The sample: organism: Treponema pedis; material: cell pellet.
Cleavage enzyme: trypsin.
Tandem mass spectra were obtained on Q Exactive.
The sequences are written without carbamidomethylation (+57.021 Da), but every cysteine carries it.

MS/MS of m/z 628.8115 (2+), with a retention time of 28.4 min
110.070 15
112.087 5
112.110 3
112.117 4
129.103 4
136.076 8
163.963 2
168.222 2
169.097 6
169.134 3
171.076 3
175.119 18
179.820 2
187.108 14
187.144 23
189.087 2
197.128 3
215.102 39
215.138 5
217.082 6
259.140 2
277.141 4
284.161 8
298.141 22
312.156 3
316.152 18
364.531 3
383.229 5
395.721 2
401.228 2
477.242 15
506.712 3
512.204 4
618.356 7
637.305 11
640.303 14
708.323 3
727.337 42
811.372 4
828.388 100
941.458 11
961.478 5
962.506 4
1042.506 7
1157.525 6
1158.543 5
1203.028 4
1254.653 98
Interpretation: VDTITSYSTNR
Certainty: secure
Next best: none
Molecular formula: C52H85N15O21; Calculated mass: 1255.6044 Da; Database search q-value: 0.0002
Matched peaks: 175.12 (y1), 477.24 (y4), 640.30 (y5), 727.34 (y6), 828.39 (y7), 941.46 (y8), 1042.51 (y9), 1157.53 (y10), 215.10 (b2), 316.15 (b3), 811.37 (y7-NH3), 298.14 (b3-H2O), 187.11 (a2), 171.08 (internal-TS-H2O), 187.14 (internal-TI-CO), 189.09 (internal-TS), 197.13 (internal-TI-H2O), 215.14 (internal-TI), 217.08 (internal-DT), 112.09 (imm R-NH3), 136.08 (imm Y)